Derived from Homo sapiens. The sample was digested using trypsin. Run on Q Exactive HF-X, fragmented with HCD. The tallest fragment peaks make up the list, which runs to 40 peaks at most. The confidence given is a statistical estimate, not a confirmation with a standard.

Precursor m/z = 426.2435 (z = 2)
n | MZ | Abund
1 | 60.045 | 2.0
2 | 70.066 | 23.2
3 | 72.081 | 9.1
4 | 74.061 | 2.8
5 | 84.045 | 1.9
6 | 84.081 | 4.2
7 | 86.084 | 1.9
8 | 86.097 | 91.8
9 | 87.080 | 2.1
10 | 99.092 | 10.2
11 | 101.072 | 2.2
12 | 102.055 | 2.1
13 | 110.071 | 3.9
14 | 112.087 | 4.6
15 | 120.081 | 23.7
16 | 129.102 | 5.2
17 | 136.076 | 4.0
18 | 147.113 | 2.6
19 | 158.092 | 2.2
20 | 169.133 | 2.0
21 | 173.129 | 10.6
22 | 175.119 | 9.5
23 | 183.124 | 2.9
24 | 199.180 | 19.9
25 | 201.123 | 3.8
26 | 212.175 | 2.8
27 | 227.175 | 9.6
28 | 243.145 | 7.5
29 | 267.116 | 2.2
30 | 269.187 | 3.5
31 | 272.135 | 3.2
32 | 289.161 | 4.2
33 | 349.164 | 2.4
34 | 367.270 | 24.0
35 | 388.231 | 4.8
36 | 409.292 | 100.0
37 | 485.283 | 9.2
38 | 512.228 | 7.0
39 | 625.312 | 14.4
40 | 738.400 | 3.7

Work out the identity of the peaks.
{"imm(L/I)": 86.10, "imm(R-NH3)": 112.09, "imm(Y)": 136.08, "y1-NH3": 158.09, "y1": 175.12, "a2": 199.18, "b2": 227.18, "y3": 349.16, "y4": 512.23, "y5": 625.31, "y6": 738.40}

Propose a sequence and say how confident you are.
ILLYACR
Confidence: 99%

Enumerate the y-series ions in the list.
y1, y3, y4, y5 and y6.

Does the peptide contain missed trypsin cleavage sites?
It has none.